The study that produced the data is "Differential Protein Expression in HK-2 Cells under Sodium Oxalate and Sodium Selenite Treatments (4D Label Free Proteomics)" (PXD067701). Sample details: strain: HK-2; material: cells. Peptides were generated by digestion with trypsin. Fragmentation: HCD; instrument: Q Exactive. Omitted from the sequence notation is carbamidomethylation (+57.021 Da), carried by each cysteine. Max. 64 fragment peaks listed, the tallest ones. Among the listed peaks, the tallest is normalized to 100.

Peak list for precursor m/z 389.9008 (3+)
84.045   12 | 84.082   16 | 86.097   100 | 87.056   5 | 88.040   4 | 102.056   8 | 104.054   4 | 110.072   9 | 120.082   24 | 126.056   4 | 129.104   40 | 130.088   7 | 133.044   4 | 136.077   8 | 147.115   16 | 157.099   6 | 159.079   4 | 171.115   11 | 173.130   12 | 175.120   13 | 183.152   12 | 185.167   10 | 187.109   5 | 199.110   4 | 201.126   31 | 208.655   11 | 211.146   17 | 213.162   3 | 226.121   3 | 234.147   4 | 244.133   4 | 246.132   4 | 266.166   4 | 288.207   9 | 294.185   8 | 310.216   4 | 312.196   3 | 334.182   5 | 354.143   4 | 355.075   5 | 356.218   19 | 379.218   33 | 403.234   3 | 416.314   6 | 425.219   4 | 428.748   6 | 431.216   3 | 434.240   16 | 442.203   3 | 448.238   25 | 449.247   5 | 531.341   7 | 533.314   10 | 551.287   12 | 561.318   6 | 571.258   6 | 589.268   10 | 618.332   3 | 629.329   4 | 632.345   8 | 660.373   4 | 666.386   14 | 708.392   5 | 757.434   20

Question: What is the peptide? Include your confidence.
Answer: TPLVPEDLRK
Confidence: almost certain

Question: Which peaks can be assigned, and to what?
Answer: 84.045 is imm E-H2O; 84.082 is imm K-NH3; 86.097 is imm L/I; 88.040 is imm D; 102.056 is imm E; 129.104 is y1-H2O; 130.088 is y1-NH3; 147.115 is y1; 171.115 is a2; 199.110 is b2; 208.655 is y3²⁺; 266.166 is y4²⁺; 294.185 is b3-H2O; 310.216 is internal PLV; 312.196 is b3; 356.218 is y9³⁺; 379.218 is y6²⁺; 660.373 is y5; 757.434 is y6